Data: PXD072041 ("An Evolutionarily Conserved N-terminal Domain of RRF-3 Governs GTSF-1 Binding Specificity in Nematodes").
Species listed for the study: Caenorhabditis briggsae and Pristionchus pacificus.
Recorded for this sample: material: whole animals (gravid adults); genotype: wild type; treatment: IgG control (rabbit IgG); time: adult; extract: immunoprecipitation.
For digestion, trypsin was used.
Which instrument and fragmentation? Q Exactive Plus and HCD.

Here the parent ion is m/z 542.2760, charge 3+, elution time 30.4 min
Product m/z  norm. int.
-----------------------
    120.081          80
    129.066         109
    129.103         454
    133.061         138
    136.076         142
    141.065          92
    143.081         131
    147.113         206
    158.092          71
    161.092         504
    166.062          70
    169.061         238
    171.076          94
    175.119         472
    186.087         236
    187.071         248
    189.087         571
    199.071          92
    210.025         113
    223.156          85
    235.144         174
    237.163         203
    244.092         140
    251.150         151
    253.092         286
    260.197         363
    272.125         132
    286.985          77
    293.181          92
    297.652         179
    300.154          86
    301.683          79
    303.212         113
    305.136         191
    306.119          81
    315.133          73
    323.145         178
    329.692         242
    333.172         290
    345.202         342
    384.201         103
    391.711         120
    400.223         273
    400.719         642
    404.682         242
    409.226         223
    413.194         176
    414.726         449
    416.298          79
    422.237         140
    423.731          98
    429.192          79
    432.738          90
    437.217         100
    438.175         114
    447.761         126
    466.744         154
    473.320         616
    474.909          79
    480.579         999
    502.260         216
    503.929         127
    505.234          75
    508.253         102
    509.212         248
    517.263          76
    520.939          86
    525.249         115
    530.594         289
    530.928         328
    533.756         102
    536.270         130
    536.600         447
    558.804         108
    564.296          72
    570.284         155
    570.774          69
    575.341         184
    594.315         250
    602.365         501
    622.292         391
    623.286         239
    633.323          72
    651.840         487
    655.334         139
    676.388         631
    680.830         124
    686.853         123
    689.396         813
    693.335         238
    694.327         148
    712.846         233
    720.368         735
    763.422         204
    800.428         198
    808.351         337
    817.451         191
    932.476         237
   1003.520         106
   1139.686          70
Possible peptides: {"GQHDALADQSEGLKR": "high, 99%"}
Modified residues: none
Precursor error: +5.9 ppm
Bond coverage: 13 of 14
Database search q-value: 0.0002
Organism: Pristionchus pacificus
Neutral mass: 1623.806 Da
Order not shown by the fragments: G1-Q2
Assignments:
  158.092 a(2)
  169.061 b(2)-17
  175.119 y(1)
  186.087 b(2)
  187.071 internal DA
  237.163 y(4)^2
  244.092 internal DQ
  253.092 internal HD
  300.154 internal DAL
  301.683 y(5)^2
  303.212 y(2)
  305.136 b(3)-18
  306.119 b(3)-17
  315.133 internal ADQ
  323.145 b(3)
  345.202 y(6)^2
  400.223 y(7)-18^2
  400.719 y(7)-17^2
  404.682 b(8)^2
  409.226 y(7)^2
  416.298 y(3)
  437.217 internal HDAL
  438.175 b(4)
  466.744 y(8)^2
  473.320 y(4)
  480.579 y(13)^3
  502.260 y(9)^2
  509.212 b(5)
  536.270 precursor-18^3
  536.600 precursor-17^3
  558.804 y(10)^2
  594.315 y(11)^2
  602.365 y(5)
  622.292 b(6)
  651.840 y(12)^2
  689.396 y(6)
  693.335 b(7)
  720.368 y(13)^2
  800.428 y(7)-17
  808.351 b(8)
  817.451 y(7)
  932.476 y(8)
  1003.520 y(9)